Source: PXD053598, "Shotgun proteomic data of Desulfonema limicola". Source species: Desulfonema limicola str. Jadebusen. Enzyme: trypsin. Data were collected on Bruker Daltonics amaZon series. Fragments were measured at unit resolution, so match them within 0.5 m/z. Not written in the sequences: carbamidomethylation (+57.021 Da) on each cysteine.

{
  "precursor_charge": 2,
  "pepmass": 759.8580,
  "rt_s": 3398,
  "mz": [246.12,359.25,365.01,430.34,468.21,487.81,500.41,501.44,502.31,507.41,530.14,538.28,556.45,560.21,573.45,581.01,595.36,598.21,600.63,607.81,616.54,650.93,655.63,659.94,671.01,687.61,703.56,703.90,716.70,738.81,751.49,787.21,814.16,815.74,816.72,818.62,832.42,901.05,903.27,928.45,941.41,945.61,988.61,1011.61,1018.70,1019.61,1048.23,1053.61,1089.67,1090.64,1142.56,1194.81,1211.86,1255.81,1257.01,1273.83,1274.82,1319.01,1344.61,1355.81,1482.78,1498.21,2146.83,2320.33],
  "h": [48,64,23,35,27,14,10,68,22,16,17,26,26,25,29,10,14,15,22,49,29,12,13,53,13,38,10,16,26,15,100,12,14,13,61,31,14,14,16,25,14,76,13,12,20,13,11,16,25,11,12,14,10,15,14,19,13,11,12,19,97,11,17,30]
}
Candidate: ISASSQEEADAALAR (near certain)
Mods: none; Elemental formula: C61H103N19O26; Mass error: -20.2 ppm; Matched intensity: 45%; Bond coverage: 10 of 14; Measured neutral mass: 1517.701 Da; Residues whose order the peaks leave open: I1-S2, A3-S4, S5-Q6, A12-L13
Assignments: [(945.61, "y(9)"), (501.44, "y(5)"), (359.25, "b(4) or y(3)"), (816.72, "y(8)"), (659.94, "y(13)^2+"), (246.12, "y(2)"), (687.61, "y(7)"), (430.34, "y(4)"), (616.54, "y(6)"), (556.45, "b(6)-H2O"), (1089.67, "b(11)"), (502.31, "y(5) iso1"), (1018.70, "b(10)"), (1273.83, "b(13)"), (1255.81, "b(13)-H2O"), (832.42, "b(8)"), (1274.82, "b(13) iso1"), (1019.61, "b(10) iso1"), (650.93, "y(13)-H2O^2+"), (1344.61, "b(14)"), (1142.56, "b(12)-H2O or y(11)-H2O"), (1090.64, "b(11) iso1"), (581.01, "y(11)^2+"), (703.56, "b(7) or y(14)^2+")]